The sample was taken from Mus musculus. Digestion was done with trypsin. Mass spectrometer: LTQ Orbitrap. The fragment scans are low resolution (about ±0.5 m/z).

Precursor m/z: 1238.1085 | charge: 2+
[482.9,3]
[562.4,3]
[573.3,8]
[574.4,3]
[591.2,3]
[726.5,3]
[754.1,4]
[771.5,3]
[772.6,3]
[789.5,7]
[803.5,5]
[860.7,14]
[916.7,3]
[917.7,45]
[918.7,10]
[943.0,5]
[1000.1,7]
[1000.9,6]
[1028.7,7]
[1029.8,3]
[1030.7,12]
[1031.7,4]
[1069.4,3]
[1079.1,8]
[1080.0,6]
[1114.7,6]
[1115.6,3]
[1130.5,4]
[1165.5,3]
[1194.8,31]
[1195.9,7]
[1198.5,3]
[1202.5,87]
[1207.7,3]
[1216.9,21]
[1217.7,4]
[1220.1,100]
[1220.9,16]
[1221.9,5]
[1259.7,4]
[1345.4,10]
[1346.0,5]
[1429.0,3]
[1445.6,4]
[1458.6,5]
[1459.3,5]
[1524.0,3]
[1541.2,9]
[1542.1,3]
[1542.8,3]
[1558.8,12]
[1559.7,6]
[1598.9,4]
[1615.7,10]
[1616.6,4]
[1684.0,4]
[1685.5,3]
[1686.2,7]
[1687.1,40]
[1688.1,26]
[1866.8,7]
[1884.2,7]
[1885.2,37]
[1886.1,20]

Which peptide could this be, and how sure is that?
- C[Carbamidomethyl]SATGNPTPMLEWIGGPSGQLPAK[Label:13C(6)] (firm)

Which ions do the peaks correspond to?
y10 917.7; y16 1687.1; y18 1885.2; y16+i 1688.1; y12 1216.9; y18+i 1886.1; y9 860.7; b14 1558.8; y11 1030.7; y10+i 918.7; b6-H2O 573.3; b8 789.5; y19^2 1000.1; y20^2 1028.7; b14+i 1559.7; y22^2 1114.7; y13 1346.0; y8 803.5; b12 1259.7; b15-NH3 1598.9; y11+i 1031.7; b8-H2O 771.5; y5 562.4

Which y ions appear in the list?
y5, y8, y9, y10, y11, y12, y13, y16, y18, y19, y20 and y22.

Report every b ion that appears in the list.
b8, b12 and b14.

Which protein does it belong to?
Basement membrane-specific heparan sulfate proteoglycan core protein (Hspg2, Q05793), residues 1886 to 1909.

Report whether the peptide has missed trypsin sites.
Missed sites: 0.